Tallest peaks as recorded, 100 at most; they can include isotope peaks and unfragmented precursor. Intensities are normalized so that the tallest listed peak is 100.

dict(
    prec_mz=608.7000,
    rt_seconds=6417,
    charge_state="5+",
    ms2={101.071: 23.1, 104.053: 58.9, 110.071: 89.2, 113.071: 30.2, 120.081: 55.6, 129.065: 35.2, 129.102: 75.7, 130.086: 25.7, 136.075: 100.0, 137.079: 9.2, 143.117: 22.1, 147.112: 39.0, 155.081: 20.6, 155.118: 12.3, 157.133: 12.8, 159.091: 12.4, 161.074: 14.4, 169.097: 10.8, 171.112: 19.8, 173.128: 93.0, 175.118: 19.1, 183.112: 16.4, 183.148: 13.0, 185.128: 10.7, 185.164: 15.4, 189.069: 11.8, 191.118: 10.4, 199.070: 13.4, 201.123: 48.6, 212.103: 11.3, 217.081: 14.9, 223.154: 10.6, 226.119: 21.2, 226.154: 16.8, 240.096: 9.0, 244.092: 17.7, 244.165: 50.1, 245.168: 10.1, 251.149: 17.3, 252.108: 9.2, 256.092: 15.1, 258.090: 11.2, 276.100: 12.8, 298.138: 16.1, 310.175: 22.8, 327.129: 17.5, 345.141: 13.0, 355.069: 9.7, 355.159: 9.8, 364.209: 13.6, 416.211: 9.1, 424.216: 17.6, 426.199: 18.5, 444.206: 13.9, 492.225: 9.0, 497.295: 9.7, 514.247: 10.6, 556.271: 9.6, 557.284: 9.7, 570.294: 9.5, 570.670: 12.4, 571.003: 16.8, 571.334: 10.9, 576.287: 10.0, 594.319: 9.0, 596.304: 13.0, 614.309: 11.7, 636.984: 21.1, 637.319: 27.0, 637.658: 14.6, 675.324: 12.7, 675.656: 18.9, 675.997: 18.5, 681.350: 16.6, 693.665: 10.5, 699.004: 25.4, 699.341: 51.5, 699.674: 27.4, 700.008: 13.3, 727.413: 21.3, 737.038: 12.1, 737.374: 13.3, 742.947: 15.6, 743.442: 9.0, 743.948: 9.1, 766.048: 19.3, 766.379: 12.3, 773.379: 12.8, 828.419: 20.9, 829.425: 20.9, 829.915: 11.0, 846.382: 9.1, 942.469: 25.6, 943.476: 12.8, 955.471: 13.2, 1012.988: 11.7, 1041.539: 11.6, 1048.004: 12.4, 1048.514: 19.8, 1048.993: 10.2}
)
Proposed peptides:
* AGDTVLGMSLADGGHLTHGAHVNFSGINYK [99%]
Modified residues: none | Elemental formula: C132H203N39O42S | Monoisotopic mass: 3038.4669 Da | Error: -1.1 ppm | Explained intensity: 68% | Bond coverage: 18 of 29 | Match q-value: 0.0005 | Precursor neutral mass: 3038.464 Da
Explained peaks: 147.112 (y1), 310.175 (y2), 424.216 (y3), 594.319 (y5), 681.350 (y6), 828.419 (y7), 942.469 (y8), 1041.539 (y9), 829.425 (y15 2+), 636.984 (y18 3+), 675.324 (y19 3+), 1048.004 (y20 2+), 699.004 (y20 3+), 129.065 (b2), 244.092 (b3), 345.141 (b4), 444.206 (b5), 557.284 (b6), 614.309 (b7), 129.102 (y1-H2O), 130.086 (y1-NH3), 327.129 (b4-H2O), 426.199 (b5-H2O), 596.304 (b7-H2O), 101.071 (a2), 416.211 (a5), 143.117 (internal LG-CO), 157.133 (internal LA-CO), 161.074 (internal GM-CO), 171.112 (internal LG), 173.128 (internal TV-CO), 183.112 (internal TV-H2O), 185.128 (internal LA), 189.069 (internal GM), 199.070 (internal DT-H2O), 201.123 (internal TV), 217.081 (internal DT), 223.154 (internal HL-CO), 251.149 (internal HL), 252.108 (internal GGH), 258.090 (internal GMS-H2O), 276.100 (internal GMS), 104.053 (immonium M), 110.071 (immonium H), 120.081 (immonium F), 136.075 (immonium Y), 137.079 (immonium Y M+1), 637.319 (y18 3+ M+1), 637.658 (y18 3+ M+2), 675.656 (y19 3+ M+1), 699.341 (y20 3+ M+1), 699.674 (y20 3+ M+2), 700.008 (y20 3+ M+3), 943.476 (y8 M+1), 1048.514 (y20 2+ M+1)

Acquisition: enzyme=trypsin. Fragment spectra were generated by HCD and measured on Q Exactive.